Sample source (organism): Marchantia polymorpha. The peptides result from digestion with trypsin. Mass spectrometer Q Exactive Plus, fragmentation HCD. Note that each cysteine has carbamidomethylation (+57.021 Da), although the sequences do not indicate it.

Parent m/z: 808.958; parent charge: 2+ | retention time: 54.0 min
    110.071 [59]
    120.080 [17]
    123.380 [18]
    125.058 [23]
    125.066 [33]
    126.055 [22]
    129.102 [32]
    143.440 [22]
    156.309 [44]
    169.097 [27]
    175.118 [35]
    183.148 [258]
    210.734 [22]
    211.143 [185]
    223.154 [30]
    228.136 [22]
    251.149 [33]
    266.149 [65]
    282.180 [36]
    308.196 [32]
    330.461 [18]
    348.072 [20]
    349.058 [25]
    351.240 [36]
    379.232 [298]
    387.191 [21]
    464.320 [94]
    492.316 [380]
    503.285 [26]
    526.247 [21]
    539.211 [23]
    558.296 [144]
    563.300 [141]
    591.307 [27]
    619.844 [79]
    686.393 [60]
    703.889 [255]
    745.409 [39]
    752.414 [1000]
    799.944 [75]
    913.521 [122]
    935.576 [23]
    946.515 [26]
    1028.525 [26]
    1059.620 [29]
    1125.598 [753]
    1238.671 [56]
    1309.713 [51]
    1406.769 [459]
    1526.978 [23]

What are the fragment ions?
y1 at 175.118, y5 at 558.296, y6 at 686.393, y8 at 913.521, y10 at 1125.598, y10²⁺ at 563.300, y11 at 1238.671, y11²⁺ at 619.844, y12 at 1309.713, y13 at 1406.769, y13²⁺ at 703.889, y14²⁺ at 752.414, b2 at 211.143, b3 at 308.196, b4 at 379.232, b5 at 492.316, b10 at 1059.620, a2 at 183.148, a4 at 351.240, a5 at 464.320, precursor-H2O²⁺ at 799.944, internal PA at 169.097, internal QV at 228.136, internal PPA at 266.149, internal PAL at 282.180

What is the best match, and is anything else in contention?
LPPALPDQVKPGQTR, 99%

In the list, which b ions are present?
b2, b3, b4, b5 and b10.

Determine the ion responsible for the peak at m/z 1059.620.
You are looking at b10 at m/z 1059.620, which corresponds to the first 10 residues (LPPALPDQVK), charge 1+.